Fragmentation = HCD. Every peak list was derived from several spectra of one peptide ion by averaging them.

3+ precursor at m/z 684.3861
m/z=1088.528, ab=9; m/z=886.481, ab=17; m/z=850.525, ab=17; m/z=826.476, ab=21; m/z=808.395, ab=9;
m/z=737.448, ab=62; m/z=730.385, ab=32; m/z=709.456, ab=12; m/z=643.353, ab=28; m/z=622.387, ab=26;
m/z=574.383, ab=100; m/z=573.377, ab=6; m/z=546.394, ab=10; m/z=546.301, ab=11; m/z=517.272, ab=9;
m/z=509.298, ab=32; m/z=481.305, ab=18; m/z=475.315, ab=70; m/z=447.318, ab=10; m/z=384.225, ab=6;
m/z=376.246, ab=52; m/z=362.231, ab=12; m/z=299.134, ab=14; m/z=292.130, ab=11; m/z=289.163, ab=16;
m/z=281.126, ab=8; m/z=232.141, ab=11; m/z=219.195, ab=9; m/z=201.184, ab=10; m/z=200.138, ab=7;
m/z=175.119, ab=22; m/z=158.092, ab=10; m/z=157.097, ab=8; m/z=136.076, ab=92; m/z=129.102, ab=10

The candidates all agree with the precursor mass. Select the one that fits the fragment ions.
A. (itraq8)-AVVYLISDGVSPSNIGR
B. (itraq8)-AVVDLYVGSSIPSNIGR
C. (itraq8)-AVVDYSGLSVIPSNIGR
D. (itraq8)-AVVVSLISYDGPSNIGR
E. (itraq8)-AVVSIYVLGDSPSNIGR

A
Matching b and y ions: 12 for A, 7 for B, 7 for C, 7 for D and 8 for E.

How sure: 99%
Ions assigned: 574.383 -> b3 | 136.076 -> imm(Y) | 475.315 -> b2 | 737.448 -> b4 | 376.246 -> b1 | 730.385 -> y7 | 643.353 -> y6 | 175.119 -> y1 | 850.525 -> b5 | 886.481 -> y9 | 299.134 -> internal-PSN | 709.456 -> a4 | 546.301 -> y5 | 232.141 -> y2 | 129.102 -> internal-GV-CO | 546.394 -> a3 | 447.318 -> a2 | 158.092 -> y1-NH3 | 1088.528 -> y11 | 157.097 -> internal-GV | 281.126 -> internal-PSN-H2O